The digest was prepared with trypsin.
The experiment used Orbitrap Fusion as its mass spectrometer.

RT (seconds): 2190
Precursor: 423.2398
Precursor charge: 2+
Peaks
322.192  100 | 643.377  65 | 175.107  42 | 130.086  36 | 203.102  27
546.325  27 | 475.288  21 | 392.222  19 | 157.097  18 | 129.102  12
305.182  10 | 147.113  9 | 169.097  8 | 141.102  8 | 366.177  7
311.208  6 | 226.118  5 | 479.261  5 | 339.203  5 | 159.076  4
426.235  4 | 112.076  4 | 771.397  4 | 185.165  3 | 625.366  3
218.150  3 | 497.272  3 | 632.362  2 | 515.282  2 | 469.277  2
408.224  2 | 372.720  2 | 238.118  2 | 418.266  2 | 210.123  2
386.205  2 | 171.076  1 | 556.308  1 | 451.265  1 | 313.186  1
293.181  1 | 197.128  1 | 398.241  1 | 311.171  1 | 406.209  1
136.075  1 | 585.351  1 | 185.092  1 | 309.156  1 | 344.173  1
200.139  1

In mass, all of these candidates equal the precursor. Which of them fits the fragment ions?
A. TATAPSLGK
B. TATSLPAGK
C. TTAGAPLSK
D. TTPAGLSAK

Answer: D, TTPAGLSAK. Matched b and y ions: 2 for A, 2 for B, 5 for C and 10 for D.

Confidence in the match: 99%
Fragment annotation:
129.102,y1-18
130.086,y1-17
141.102,int(PA-28)
147.113,y1
159.076,int(SA)
169.097,int(PA)
175.107,a2
185.092,b2-18
200.139,y2-18
203.102,b2
218.150,y2
226.118,int(PAG)
305.182,y3
313.186,y7-18^2
322.192,y7^2
339.203,int(PAGL)
372.720,y8^2
418.266,y4
426.235,int(PAGLS)
475.288,y5
497.272,int(PAGLSA)
546.325,y6
625.366,y7-18
643.377,y7